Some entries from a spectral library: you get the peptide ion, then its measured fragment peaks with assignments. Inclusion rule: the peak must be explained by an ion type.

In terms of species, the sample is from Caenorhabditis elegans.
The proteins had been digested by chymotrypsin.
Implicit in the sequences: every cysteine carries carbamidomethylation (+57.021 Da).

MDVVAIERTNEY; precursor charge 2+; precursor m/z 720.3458
```text
136.075,3 (Imm-Y)
143.118,1 (internal VA-CO)
157.134,1 (internal AI-CO)
171.113,3 (internal VA)
171.149,7 (internal VV-CO)
182.081,4 (y1)
185.129,2 (internal AI)
187.108,3 (internal DV-CO)
199.144,7 (internal VV)
215.103,4 (internal DV)
219.080,11 (a2)
244.093,2 (internal NE)
247.075,78 (b2)
270.182,3 (internal VVA)
293.114,5 (y2-H2O)
314.172,6 (internal DVV)
318.149,5 (a3)
345.142,2 (internal TNE)
346.144,45 (b3)
385.210,5 (internal DVVA)
417.217,4 (a4)
445.213,3 (b4)
470.274,2 (internal AIER)
488.255,2 (a5)
501.243,2 (internal ERTN)
516.251,3 (b5)
665.291,3 (y5-NH3)
682.317,15 (y5)
793.350,3 (y6-H2O)
811.360,28 (y6)
906.435,2 (y7-H2O)
907.418,3 (y7-NH3)
924.444,43 (y7)
977.472,4 (y8-H2O)
995.482,100 (y8)
1076.541,2 (y9-H2O)
1077.524,3 (y9-NH3)
1094.551,48 (y9)
1101.574,1 (a10)
1129.569,3 (b10)
1193.619,10 (y10)
1230.617,2 (a11)
1258.615,2 (b11)
1308.645,8 (y11)
```
Probability correct: 0.99

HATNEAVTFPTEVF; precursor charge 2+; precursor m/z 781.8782
```text
166.087,21 (y1)
171.113,14 (internal AV)
181.097,55 (internal PT-H2O)
181.107,8 (a2)
183.113,6 (internal VT-H2O)
199.108,29 (internal PT)
201.124,13 (internal VT)
209.104,44 (b2)
213.087,9 (internal TE-H2O)
229.119,5 (internal EV)
231.097,8 (internal TE)
265.155,17 (y2)
310.140,68 (internal PTE-H2O)
328.151,69 (internal PTE)
416.179,10 (internal ATNE)
427.219,36 (internal PTEV)
475.219,8 (internal FPTE)
553.239,35 (b5)
592.299,19 (y5)
596.280,7 (a6)
606.266,8 (b6-H2O)
624.276,56 (b6)
695.347,12 (a7)
705.333,10 (b7-H2O)
723.344,57 (b7)
806.381,100 (b8-H2O)
824.391,52 (b8)
943.466,13 (a9)
953.449,48 (b9-H2O)
971.460,49 (b9)
```
Probability correct: 0.99